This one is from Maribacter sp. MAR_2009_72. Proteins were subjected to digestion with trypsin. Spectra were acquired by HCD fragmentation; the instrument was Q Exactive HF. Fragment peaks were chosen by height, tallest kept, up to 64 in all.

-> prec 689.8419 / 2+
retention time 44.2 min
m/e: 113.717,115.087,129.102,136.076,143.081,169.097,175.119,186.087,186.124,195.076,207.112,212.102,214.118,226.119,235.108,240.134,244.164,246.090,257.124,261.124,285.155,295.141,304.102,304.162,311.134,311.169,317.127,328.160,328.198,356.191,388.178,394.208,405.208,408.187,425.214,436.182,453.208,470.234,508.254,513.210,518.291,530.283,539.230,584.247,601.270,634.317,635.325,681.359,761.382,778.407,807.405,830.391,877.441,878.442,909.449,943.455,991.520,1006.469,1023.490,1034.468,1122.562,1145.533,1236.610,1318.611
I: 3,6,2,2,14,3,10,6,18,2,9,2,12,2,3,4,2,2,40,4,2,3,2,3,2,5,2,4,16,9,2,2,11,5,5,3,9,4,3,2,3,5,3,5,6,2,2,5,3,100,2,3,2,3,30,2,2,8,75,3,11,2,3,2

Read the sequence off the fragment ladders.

With a charge of 2+, the precursor at m/z 689.8419 amounts to 1377.669 Da as a neutral molecule.

From a start of water plus a proton (19.018), the y ions read from the C-terminal end:
y1 175.119: +156.101 = R
y2 304.162: +129.043 = E
y3 405.208: +101.046 = T
y4 518.291: +113.083 = L/I
y5 681.359: +163.068 = Y
y6 778.407: +97.048 = P
y7 909.449: +131.042 = M
y8 1023.490: +114.041 = N
y9 1122.562: +99.072 = V
y10 1236.610: +114.048 = N
Final y -> MH+: 142.07 = tentatively A + A

From the N-terminus, the b series, with one proton (1.007) as its origin:
b2 143.081: +142.074 = tentatively A + A
b3 257.124: +114.043 = N
b4 356.191: +99.067 = V
b5 470.234: +114.043 = N
b6 601.270: +131.036 = M

The steps fix {142.074}NVNMPYLTER, where a mass stands for residues that they leave open. L = Leu or Ile.

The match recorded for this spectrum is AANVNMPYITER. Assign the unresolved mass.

The gap of 142.074 is AA, calculated 142.074.
Its calculated mass is 1377.671 Da, and the precursor gives 1377.669.

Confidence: 99%
Labelled peaks:
115.09 → a2
136.08 → Y immonium
143.08 → b2
175.12 → y1
186.09 → int(AN)
186.12 → int(NV-CO)
214.12 → int(NV)
246.09 → int(NM)
257.12 → b3
261.12 → int(PY)
285.16 → int(ANV)
304.16 → y2
328.16 → int(NVN)
328.20 → a4
356.19 → b4
388.18 → y3-NH3
405.21 → y3
453.21 → b5-NH3
470.23 → b5
518.29 → y4
584.25 → b6-NH3
601.27 → b6
681.36 → y5
761.38 → y6-NH3
778.41 → y6
909.45 → y7
1006.47 → y8-NH3
1023.49 → y8
1122.56 → y9
1236.61 → y10